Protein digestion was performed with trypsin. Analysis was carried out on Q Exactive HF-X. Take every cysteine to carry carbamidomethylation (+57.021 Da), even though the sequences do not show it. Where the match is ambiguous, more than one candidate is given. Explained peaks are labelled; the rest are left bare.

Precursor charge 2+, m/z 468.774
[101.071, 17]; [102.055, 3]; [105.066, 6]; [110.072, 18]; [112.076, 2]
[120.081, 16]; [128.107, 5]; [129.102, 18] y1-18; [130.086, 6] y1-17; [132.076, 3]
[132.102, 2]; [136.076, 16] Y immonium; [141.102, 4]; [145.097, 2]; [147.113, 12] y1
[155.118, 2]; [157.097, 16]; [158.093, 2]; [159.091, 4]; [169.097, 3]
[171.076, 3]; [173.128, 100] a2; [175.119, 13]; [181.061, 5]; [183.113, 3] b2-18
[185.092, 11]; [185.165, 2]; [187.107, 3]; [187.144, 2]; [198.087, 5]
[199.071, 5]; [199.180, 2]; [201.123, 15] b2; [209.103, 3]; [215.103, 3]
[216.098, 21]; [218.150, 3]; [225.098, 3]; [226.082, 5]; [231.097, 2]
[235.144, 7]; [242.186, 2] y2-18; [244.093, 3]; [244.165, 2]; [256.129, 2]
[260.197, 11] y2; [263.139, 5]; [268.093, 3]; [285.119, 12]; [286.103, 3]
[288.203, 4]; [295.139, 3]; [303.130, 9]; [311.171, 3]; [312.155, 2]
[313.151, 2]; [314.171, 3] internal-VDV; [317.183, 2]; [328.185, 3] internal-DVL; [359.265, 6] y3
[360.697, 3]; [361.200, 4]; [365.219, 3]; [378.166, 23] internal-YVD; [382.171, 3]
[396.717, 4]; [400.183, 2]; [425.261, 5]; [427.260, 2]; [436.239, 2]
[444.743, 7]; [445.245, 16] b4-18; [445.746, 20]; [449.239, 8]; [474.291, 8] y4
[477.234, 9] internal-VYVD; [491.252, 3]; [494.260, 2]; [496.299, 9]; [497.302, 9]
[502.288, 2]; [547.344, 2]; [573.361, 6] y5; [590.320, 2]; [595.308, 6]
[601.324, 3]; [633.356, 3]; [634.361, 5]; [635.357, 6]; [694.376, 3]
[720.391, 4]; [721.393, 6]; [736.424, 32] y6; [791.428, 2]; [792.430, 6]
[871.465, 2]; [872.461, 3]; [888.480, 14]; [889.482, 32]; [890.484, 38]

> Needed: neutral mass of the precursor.
Using (m/z − 1.00728) × 2, the mass is 935.533 Da.

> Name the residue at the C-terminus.
It is lysine (K).

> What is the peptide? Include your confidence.
- TVYVDVLK (very strong)

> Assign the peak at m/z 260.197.
Peak m/z 260.197 -> y2: the last 2 residues (LK), charge 1+.